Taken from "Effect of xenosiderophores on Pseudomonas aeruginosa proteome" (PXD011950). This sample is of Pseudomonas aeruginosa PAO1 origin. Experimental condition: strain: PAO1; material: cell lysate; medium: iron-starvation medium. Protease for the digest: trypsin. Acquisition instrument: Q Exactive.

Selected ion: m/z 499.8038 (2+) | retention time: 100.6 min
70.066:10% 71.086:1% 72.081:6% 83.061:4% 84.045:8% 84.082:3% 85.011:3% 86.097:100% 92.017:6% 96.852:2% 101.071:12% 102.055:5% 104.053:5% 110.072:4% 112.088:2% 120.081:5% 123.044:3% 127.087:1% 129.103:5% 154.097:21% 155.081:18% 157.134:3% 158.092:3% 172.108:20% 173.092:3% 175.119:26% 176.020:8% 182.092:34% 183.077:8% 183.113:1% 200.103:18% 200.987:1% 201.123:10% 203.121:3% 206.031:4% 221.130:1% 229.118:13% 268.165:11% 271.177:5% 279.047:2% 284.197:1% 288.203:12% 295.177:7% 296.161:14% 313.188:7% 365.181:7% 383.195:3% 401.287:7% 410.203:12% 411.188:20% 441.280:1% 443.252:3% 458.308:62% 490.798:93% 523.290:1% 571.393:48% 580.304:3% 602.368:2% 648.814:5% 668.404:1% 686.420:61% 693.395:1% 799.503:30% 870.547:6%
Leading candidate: QAIDLGLLR (confidence 50%); QALDLGLLR (confidence 50%)
The sequence fits with Ile and with Leu.
Observed mass: 997.593 Da
Assigned peaks under the best match: 84.045 -> imm Q-NH3, 86.097 -> imm L/I, 101.071 -> a1, 112.088 -> imm R-NH3, 158.092 -> y1-NH3, 172.108 -> a2, 175.119 -> y1, 182.092 -> b2-H2O, 183.077 -> b2-NH3, 200.103 -> b2, 201.123 -> internal ID-CO, 229.118 -> internal ID, 271.177 -> y2-NH3, 284.197 -> internal LGL, 288.203 -> y2, 295.177 -> b3-H2O, 296.161 -> b3-NH3, 313.188 -> b3, 401.287 -> y3, 410.203 -> b4-H2O, 411.188 -> b4-NH3, 441.280 -> y4-NH3, 458.308 -> y4, 490.798 -> precursor-H2O^2+, 523.290 -> b5-H2O, 571.393 -> y5, 580.304 -> b6-H2O, 668.404 -> y6-H2O, 686.420 -> y6, 693.395 -> b7-H2O, 799.503 -> y7, 870.547 -> y8